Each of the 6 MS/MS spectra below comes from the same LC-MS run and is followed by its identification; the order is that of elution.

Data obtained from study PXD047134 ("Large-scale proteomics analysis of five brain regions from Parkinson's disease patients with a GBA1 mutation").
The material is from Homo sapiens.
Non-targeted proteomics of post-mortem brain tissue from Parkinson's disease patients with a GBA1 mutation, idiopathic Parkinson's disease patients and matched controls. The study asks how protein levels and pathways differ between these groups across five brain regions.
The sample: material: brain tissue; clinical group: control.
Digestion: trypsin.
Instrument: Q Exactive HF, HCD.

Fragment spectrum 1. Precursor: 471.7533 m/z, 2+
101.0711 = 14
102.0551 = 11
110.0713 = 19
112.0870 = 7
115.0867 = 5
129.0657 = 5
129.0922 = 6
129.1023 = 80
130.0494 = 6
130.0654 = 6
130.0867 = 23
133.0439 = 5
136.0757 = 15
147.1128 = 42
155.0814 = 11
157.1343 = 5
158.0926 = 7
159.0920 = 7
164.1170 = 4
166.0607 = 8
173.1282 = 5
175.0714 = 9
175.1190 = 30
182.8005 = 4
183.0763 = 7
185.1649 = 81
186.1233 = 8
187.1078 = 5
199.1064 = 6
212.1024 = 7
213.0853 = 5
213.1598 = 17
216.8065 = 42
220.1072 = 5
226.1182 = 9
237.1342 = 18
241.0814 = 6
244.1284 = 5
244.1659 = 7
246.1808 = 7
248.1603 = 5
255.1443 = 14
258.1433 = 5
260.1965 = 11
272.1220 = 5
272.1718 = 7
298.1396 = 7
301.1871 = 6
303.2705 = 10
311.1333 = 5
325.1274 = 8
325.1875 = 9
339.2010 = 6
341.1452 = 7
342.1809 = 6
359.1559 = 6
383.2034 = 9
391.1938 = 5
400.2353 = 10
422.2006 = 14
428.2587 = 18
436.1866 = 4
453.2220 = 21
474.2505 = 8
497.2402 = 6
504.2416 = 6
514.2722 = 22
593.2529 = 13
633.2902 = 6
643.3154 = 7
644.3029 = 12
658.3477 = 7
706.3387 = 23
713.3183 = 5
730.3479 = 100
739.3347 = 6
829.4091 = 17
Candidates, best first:
  IVSENPQR - 98%
Explained peaks: imm Q 101.0711 | imm E 102.0551 | imm R-NH3 112.0870 | y1-NH3 158.0926 | y1 175.1190 | a2 185.1649 | b2 213.1598 | internal-ENP 341.1452 | y3-NH3 383.2034 | y4 514.2722 | y5 643.3154 | y6-NH3 713.3183 | y6 730.3479 | y7 829.4091

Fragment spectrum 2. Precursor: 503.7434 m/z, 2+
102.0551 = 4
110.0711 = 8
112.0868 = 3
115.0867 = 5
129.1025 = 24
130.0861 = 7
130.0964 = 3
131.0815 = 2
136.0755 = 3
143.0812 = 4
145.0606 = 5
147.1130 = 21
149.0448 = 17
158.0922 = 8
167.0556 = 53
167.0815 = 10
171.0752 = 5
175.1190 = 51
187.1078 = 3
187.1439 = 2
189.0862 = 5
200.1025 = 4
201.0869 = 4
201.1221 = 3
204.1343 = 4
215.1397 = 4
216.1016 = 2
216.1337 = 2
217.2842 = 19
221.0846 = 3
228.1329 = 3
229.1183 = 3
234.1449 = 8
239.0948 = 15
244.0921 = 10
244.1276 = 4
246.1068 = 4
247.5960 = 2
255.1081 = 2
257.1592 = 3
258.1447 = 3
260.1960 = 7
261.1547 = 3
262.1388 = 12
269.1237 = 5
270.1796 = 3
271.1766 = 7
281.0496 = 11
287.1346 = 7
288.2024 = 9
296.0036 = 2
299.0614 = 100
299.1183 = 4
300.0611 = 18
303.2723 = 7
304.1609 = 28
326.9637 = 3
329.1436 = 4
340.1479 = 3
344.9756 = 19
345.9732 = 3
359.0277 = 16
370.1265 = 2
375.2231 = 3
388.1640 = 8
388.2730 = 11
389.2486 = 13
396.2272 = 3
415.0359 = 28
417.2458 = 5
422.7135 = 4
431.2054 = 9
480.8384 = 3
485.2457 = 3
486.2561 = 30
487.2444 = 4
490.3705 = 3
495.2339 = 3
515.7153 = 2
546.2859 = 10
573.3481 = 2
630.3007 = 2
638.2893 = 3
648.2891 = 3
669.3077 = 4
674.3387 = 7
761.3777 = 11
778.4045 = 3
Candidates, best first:
  SGTSQEELR - 99%
Explained peaks: imm E 102.0551 | imm R-NH3 112.0868 | b2 145.0606 | y1-NH3 158.0922 | y1 175.1190 | b3 246.1068 | y2-NH3 271.1766 | y2 288.2024 | y3 417.2458 | y7-H2O^2 422.7135 | prec-NH3^2 495.2339 | y4 546.2859 | y5 674.3387 | y6 761.3777

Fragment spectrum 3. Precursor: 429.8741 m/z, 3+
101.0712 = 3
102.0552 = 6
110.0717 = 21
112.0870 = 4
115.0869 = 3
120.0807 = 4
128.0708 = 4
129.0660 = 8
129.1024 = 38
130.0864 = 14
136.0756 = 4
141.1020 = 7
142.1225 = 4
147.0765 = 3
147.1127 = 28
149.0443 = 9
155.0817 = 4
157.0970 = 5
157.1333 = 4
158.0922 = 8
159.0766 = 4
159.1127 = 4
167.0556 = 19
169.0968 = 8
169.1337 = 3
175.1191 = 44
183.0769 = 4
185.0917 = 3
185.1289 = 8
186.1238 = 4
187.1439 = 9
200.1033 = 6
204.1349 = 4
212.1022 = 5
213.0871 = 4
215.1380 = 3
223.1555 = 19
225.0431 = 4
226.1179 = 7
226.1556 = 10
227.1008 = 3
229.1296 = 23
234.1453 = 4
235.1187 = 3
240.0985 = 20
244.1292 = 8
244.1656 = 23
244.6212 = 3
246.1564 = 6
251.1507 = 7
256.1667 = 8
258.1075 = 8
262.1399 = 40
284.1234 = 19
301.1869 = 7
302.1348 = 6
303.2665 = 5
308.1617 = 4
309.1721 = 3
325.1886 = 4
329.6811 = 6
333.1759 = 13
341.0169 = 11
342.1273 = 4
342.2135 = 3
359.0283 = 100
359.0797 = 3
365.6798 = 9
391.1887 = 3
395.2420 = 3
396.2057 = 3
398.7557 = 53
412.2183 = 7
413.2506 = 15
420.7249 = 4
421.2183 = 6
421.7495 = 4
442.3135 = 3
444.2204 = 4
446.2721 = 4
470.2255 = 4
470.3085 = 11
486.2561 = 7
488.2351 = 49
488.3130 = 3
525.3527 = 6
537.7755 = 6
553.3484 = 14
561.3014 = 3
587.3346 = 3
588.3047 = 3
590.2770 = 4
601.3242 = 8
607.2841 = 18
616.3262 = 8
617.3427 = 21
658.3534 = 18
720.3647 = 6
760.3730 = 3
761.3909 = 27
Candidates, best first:
  KLEDPDDSSPGK - 90%
Explained peaks: imm E 102.0552 | y1-H2O 129.1024 | y1-NH3 130.0864 | y1 147.1127 | y2-H2O 186.1238 | y2 204.1349 | b4-NH3^2 235.1187 | y3 301.1869 | b4 486.2561 | y6 590.2770

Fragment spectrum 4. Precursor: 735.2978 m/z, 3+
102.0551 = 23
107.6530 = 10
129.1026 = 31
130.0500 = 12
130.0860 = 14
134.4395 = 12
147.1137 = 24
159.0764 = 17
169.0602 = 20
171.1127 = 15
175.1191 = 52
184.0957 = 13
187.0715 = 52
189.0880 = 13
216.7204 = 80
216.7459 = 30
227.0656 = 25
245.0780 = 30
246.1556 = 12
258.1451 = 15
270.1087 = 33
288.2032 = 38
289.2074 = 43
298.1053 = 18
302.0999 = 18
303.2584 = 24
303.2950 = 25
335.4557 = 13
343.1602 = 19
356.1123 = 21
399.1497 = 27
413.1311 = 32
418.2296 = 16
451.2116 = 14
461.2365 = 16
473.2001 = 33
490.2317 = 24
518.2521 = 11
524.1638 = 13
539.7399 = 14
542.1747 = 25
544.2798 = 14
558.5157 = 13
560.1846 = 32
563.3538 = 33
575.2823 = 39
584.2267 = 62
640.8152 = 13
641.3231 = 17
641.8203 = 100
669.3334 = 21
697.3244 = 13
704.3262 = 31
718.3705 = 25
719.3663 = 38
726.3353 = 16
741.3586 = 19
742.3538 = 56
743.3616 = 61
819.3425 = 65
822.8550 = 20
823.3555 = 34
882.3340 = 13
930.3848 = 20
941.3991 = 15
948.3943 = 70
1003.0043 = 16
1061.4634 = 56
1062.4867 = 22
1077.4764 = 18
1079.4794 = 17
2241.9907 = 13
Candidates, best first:
  EDEGEPGDEGQLEDEGNQEK - 90%
Explained peaks: a1 102.0551 | y1-H2O 129.1026 | y1-NH3 130.0860 | y1 147.1137 | b2-H2O 227.0656 | b2 245.0780 | y2-H2O 258.1451 | internal-PGD 270.1087 | internal-DEG 302.0999 | b3-H2O 356.1123 | internal-EPGD 399.1497 | b4-H2O 413.1311 | y4 518.2521 | b5-H2O 542.1747 | b5 560.1846 | y5 575.2823 | y6 704.3262 | y7 819.3425 | y15^2 822.8550 | y15^2 M+1 823.3555 | y8-H2O 930.3848 | y8 948.3943 | y9 1061.4634

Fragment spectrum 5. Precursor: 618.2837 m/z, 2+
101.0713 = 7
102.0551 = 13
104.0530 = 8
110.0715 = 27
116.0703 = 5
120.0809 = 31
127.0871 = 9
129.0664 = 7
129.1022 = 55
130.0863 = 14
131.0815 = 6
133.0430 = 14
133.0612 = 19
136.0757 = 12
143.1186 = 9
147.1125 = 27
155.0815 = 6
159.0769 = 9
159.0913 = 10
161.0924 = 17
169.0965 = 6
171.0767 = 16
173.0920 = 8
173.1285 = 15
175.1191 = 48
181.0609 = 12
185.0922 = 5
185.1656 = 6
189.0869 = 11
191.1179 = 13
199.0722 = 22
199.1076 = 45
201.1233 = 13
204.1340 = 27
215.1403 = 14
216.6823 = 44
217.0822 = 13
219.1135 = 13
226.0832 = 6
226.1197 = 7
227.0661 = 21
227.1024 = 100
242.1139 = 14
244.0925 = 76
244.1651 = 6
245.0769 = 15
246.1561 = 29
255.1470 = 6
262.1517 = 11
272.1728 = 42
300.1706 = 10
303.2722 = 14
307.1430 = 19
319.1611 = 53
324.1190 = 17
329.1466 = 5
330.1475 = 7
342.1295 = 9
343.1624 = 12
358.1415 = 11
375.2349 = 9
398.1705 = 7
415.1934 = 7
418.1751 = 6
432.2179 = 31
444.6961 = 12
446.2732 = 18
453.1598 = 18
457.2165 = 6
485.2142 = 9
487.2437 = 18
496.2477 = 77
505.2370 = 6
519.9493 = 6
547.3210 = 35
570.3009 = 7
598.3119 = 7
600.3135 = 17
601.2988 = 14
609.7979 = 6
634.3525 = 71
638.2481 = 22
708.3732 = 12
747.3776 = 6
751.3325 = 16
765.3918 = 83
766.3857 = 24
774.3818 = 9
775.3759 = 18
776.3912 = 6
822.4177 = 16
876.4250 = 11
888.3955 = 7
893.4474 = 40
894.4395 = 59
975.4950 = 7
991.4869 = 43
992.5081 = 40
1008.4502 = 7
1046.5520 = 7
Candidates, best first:
  EDPEMSTALSR - 99%
Explained peaks: a1 102.0551 | imm M 104.0530 | y1 175.1191 | a2 217.0822 | b2-H2O 227.0661 | b2 245.0769 | y2 262.1517 | b3-H2O 324.1190 | b3 342.1295 | internal-PEM 358.1415 | y3 375.2349 | y4 446.2732 | b4-H2O 453.1598 | y9-H2O^2 487.2437 | y9^2 496.2477 | y5 547.3210 | y6 634.3525 | y7-H2O 747.3776 | y7 765.3918 | y8-H2O 876.4250 | y8 894.4395 | y9 991.4869

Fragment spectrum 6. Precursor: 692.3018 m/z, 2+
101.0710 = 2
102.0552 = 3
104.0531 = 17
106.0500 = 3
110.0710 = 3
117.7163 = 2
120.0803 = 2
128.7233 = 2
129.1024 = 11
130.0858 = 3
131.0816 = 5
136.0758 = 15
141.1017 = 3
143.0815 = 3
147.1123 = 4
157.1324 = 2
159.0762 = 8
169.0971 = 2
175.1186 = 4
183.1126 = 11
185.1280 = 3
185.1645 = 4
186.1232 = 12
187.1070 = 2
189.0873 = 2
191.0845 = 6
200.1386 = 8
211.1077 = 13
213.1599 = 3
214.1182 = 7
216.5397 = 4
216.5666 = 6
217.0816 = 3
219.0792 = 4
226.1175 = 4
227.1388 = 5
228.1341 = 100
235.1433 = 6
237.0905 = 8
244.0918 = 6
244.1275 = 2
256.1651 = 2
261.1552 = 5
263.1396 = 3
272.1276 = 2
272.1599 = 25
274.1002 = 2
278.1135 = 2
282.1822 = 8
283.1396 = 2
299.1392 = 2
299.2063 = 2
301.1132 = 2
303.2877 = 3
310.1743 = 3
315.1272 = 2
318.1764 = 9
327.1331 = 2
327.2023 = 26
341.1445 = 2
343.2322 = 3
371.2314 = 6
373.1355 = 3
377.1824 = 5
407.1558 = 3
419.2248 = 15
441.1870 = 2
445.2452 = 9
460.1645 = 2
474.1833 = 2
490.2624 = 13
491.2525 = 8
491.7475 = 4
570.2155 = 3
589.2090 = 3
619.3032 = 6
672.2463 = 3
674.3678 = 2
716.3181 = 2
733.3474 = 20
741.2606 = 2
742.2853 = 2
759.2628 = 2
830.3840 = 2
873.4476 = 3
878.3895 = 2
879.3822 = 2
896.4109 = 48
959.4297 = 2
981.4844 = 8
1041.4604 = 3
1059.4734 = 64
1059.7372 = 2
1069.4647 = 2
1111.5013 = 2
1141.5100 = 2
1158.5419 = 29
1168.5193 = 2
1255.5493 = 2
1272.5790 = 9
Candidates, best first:
  SALVSEDQETSMS - 90%
Explained peaks: imm Q 101.0710 | imm E 102.0552 | imm M 104.0531 | y1 106.0500 | a2 131.0816 | b2 159.0762 | y2-H2O 219.0792 | y2 237.0905 | b3 272.1599 | a4 343.2322 | b4 371.2314 | y4-H2O 407.1558 | b8 830.3840 | b9 959.4297